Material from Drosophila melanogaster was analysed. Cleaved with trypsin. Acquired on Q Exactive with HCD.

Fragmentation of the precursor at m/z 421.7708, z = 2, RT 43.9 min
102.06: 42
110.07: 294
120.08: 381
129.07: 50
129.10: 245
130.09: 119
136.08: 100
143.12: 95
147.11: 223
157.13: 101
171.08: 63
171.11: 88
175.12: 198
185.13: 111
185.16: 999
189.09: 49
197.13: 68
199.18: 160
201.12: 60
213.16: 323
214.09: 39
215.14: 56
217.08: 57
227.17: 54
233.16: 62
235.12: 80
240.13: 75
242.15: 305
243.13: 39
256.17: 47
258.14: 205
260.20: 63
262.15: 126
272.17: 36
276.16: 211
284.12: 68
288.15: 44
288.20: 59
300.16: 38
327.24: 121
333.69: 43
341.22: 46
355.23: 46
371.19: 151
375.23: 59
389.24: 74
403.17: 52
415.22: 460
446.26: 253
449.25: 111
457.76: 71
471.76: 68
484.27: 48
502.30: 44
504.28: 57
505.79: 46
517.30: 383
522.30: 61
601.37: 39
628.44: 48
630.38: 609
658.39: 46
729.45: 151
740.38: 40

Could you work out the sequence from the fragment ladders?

At charge 2+, a precursor m/z of 421.7708 gives a neutral mass of 841.527 Da.

The y series is read from the C-terminus and starts from water plus a proton (19.018):
y1 147.11: +128.09 = K
y2 276.16: +129.05 = E
y3 389.24: +113.08 = L/I
y4 446.26: +57.02 = G
y5 517.30: +71.04 = A
y6 630.38: +113.08 = L/I
y7 729.45: +99.07 = V
Last y ion to whole peptide (MH+): 113.08 = L/I

The spectrum matches IVIAGLEK, whose calculated mass is 841.527 Da. The mass differences alone cannot distinguish L from I.

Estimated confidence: very high, 99%
Peak labels: 185.16: a2 | 630.38: y6 | 517.30: y5 | 213.16: b2 | 242.15: int IAG | 446.26: y4 | 129.10: y1-H2O | 147.11: y1 | 276.16: y2 | 258.14: y2-H2O | 729.45: y7 | 371.19: int AGLE | 130.09: y1-NH3 | 185.13: int IA | 157.13: int IA-CO | 143.12: int GL-CO | 171.11: int GL | 389.24: y3 | 215.14: int LE-CO | 129.07: int AG | 355.23: int IAGL | 341.22: int VIAG | 102.06: imm E | 243.13: int LE | 300.16: int GLE